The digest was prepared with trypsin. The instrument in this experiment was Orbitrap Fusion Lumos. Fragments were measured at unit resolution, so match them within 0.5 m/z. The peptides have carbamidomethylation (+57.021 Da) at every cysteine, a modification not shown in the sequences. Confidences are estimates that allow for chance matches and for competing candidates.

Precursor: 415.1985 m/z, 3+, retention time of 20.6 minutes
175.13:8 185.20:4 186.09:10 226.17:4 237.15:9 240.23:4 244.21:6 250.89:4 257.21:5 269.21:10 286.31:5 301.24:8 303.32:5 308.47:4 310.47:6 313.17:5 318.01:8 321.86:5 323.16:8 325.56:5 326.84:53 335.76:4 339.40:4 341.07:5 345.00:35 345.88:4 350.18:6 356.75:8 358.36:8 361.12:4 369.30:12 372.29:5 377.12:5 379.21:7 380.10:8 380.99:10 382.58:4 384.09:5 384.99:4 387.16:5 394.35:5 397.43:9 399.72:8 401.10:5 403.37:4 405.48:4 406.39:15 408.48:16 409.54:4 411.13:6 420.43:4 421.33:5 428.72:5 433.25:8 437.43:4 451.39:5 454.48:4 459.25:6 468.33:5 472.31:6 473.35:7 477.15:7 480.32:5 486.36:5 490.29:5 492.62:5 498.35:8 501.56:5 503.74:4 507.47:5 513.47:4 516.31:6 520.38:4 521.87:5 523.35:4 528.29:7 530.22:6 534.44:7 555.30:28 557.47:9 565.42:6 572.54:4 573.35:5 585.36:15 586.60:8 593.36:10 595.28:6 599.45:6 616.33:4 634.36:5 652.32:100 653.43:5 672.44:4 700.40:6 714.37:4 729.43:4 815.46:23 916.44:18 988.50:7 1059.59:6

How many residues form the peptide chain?
12 residues long.

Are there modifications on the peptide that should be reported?
No reportable modification.

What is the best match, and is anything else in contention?
AANATYPGEGHR, probability 99%

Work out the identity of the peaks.
- y(1), 175.13
- b(3), 257.21
- y(6)^2+, 326.84
- b(7)^2+, 345.00
- y(3), 369.30
- y(7)^2+, 408.48
- y(4), 498.35
- y(5), 555.30
- y(6), 652.32
- y(6) isotope, 653.43
- y(7), 815.46
- y(8), 916.44

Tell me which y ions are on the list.
y1, y3, y4, y5, y6, y7 and y8.